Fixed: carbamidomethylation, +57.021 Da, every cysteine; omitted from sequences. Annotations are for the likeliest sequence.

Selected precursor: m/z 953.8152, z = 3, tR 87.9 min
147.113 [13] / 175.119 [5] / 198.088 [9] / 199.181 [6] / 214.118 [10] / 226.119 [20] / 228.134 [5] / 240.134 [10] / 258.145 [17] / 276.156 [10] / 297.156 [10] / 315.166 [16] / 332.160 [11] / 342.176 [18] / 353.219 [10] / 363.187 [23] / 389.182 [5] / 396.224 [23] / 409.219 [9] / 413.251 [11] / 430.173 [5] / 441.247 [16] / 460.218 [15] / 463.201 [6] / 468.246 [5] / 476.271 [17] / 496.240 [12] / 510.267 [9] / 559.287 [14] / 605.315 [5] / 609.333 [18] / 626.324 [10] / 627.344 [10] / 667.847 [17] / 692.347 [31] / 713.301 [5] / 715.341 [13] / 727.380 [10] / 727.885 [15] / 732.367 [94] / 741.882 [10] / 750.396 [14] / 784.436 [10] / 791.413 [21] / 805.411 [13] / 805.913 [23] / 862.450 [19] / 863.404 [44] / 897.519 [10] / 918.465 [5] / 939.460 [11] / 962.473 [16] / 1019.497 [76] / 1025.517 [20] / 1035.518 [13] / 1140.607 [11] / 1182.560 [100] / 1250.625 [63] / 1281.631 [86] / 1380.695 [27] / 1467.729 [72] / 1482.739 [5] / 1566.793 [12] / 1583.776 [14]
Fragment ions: 147.113 is y1, 276.156 is y2, 363.187 is y3, 476.271 is y4, 605.315 is y5, 692.347 is y6, 791.413 is y7, 862.450 is y8, 1025.517 is y9, 1250.625 is y11, 784.436 is b6, 897.519 is b7, 1140.607 is b9, 667.847 is b11^2+, 805.411 is b13^2+, 258.145 is y2-18, 353.219 is b3-18, 468.246 is b4-17, 389.182 is PQY internal, 430.173 is ENW internal, 460.218 is PQYA internal, 559.287 is PQYAV internal, 805.913 is b13^2+ isotope
Assignment: KLENWLIENHGFQPQYAVSELSEK [0.99]
Modified residues: none
Theoretical neutral mass: 2858.4239 Da
Precursor mass error: -0.0 ppm
Intensity explained: 30%
Bond coverage: 14 of 23
From protein: Cell elongation protein diminuto (KK1_021996, A0A151TMT0)
Residues: 342-365
Species: Cajanus cajan
Neutral mass: 2858.424 Da

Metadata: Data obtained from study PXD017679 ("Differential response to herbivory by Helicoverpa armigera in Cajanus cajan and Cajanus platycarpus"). The origin of the sample is Cajanus cajan. Sample details: material: leaf. Digest: trypsin. Instrument | Q Exactive HF.